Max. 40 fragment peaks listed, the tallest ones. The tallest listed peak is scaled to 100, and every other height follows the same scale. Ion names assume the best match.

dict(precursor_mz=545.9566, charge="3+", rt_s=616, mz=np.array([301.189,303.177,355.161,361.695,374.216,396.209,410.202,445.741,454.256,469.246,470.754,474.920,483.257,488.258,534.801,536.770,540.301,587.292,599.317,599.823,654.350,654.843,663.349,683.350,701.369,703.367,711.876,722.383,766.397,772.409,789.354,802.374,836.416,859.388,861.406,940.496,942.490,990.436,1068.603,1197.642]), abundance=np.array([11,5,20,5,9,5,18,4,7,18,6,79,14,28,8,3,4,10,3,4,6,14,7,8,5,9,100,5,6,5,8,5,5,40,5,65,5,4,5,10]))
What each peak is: 303.177 (y3), 355.161 (PQE internal), 374.216 (y4), 470.754 (y10++), 474.920 (y14+++), 483.257 (PQEK internal), 488.258 (y5), 534.801 (y11++), 599.317 (y12++), 599.823 (y12++ isotope), 654.350 (y13-H2O++), 654.843 (y13-NH3++), 663.349 (y13++), 701.369 (y7), 703.367 (y14-NH3++), 711.876 (y14++), 722.383 (b15-H2O++), 772.409 (y8), 940.496 (y10), 1068.603 (y11), 1197.642 (y12)
Putative peptide: NVPQEKPAANVNAGAR (confidence 99%)
Formula: C68H114N24O23 | Theoretical neutral mass: 1634.8489 Da | Matched intensity: 70% | Backbone bonds with an ion: 10 of 15 | Protein match: Serine/threonine-protein kinase pkn6 (pkn6, P54738) | Location: 535-550 | Residues the ladder does not order: N1-V2, P7-A8, N10-V11, G14-R16

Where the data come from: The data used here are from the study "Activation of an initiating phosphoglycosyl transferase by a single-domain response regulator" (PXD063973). Organism: Myxococcus xanthus DK 1622. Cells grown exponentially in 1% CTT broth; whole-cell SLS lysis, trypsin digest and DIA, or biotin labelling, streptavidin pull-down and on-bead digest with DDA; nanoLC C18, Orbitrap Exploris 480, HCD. The sample: strain: DK1622 background; material: cells. For digestion, trypsin was used. Fragmentation was carried out by HCD, with Orbitrap Exploris 480 as the instrument.